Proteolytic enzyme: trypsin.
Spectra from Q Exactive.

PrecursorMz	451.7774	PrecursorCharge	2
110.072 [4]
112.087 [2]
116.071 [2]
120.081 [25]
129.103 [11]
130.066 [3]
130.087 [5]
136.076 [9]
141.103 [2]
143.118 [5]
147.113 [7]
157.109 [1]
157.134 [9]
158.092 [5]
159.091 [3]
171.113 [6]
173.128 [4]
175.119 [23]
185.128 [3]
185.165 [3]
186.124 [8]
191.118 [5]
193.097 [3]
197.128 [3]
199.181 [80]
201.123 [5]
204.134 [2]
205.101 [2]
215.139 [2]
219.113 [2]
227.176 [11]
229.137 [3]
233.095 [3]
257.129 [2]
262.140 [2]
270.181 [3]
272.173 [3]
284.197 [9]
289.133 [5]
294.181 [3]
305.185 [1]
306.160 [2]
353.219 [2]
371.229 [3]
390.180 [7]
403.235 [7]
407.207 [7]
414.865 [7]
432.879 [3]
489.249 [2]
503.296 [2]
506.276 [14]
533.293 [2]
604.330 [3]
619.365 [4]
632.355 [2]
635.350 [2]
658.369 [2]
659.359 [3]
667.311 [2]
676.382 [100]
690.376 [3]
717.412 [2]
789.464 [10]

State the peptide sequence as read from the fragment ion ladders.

Neutral precursor mass: 901.540 Da, from m/z 451.7774 at charge 2+.

y series, C-terminal end first, starting from the mass of water plus a proton (19.018):
y1 175.119: +156.101 = R
y2 306.160: +131.041 = M
y3 407.207: +101.047 = T
y4 506.276: +99.069 = V
y5 619.365: +113.089 = L/I
y6 676.382: +57.017 = G
y7 789.464: +113.082 = L/I
Remainder from the last y ion to MH+: 113.08 = L/I

Stepping through the b ions from the N-terminus, beginning from a proton (1.007):
b2 227.176: +226.169 = tentatively L/I + L/I
b3 284.197: +57.021 = G

Answer: the peptide is LIGLVTMR, with calculated mass 901.542 Da. The masses do not tell L from I, so that choice is not read from the ladders.

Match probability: 99%
Peak identities:
112.09 imm. R-NH3
143.12 internal IG-CO
157.11 y1-H2O
158.09 y1-NH3
171.11 internal IG
173.13 internal VT-CO
175.12 y1
199.18 a2
201.12 internal VT
205.10 internal TM-CO
227.18 b2
233.10 internal TM
270.18 internal GLV
284.20 b3
289.13 y2-NH3
306.16 y2
371.23 internal GLVT
390.18 y3-NH3
407.21 y3
489.25 y4-NH3
506.28 y4
619.37 y5
658.37 y6-H2O
659.36 y6-NH3
676.38 y6
789.46 y7